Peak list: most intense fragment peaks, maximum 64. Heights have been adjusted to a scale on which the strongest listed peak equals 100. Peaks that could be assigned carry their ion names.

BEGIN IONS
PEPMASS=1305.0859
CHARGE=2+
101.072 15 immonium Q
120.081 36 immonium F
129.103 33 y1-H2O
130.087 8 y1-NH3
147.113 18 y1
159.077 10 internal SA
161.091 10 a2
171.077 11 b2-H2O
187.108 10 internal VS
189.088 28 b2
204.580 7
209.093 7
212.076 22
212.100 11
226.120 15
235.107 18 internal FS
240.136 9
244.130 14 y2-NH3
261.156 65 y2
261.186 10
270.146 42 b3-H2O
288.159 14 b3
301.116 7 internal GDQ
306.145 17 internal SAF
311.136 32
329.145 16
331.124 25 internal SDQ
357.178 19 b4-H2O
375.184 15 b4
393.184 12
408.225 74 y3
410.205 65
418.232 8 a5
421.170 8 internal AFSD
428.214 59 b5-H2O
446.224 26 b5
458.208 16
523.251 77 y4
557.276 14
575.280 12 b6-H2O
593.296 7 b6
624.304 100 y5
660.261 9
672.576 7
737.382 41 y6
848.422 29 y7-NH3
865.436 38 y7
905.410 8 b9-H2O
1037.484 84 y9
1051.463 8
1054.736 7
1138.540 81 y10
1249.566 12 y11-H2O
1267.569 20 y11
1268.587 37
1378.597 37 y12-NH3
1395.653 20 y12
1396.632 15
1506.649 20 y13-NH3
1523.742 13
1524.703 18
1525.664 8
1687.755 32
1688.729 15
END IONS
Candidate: STVSAFSDQYQQETGDQLTDFNK
Estimated confidence: 0.99
Close rivals: none in contention
Formula: C111H165N29O44
Theoretical neutral mass: 2608.1565 Da
Precursor mass error: +0.3 ppm
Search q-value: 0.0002
Species: Bacillus subtilis
Precursor neutral mass: 2608.157 Da

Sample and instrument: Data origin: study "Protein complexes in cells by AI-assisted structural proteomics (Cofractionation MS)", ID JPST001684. Sampled organism(s): Bacillus subtilis subsp. subtilis str. 168. The sample: strain: 168. Enzymatic digestion was performed using trypsin. Spectrometer: Q Exactive.